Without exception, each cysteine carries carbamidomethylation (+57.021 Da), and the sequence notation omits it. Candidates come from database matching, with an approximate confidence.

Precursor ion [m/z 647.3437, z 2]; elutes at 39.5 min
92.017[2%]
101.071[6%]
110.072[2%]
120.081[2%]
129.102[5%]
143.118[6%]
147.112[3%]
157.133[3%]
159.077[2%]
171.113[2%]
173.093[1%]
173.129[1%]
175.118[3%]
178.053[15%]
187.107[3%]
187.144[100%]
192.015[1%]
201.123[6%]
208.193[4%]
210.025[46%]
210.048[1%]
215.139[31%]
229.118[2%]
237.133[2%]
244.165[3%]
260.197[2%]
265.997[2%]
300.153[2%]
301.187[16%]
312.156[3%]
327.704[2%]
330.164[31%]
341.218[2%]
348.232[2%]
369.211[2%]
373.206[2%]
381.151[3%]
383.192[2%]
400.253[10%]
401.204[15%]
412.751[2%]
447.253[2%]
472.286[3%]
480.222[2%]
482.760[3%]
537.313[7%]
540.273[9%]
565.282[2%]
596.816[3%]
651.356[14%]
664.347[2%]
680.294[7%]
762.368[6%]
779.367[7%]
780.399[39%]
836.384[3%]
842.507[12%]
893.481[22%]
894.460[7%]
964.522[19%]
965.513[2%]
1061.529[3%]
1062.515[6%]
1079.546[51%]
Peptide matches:
- TLDAIENHVGPK 0.99
Modifications: none; Elemental formula: C56H92N16O19; Monoisotopic mass: 1292.6725 Da; Observed mass: 1292.673 Da
Peaks accounted for:
y1 +K: 147.112
y2 +P: 244.165
y3 +G: 301.187
y4 +V: 400.253
y5 +H: 537.313
y6 +N: 651.356
y7 +E: 780.399
y8 +I: 893.481
y9 +A: 964.522
y9^2+: 482.760
y10 +D: 1079.546
y10^2+: 540.273
y11^2+ +L: 596.816
b2 +TL: 215.139
b3 +D: 330.164
b4 +A: 401.204
y1-H2O: 129.102
y10-H2O: 1061.529
y10-NH3: 1062.515
b3-H2O: 312.156
b4-H2O: 383.192
b11-H2O^2+: 565.282
a2: 187.144
a4: 373.206
int LD-CO: 201.123
int LD: 229.118
int HV: 237.133
int LDA: 300.153
int ENH: 381.151
int ENHV: 480.222
imm H: 110.072

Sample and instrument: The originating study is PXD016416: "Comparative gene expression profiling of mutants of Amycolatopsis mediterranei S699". The sample originates from Amycolatopsis mediterranei S699. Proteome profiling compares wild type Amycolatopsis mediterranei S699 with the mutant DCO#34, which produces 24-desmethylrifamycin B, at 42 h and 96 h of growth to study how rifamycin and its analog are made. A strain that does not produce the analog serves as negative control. The sample: material: cells. Cleavage enzyme: trypsin. Which instrument? Q Exactive.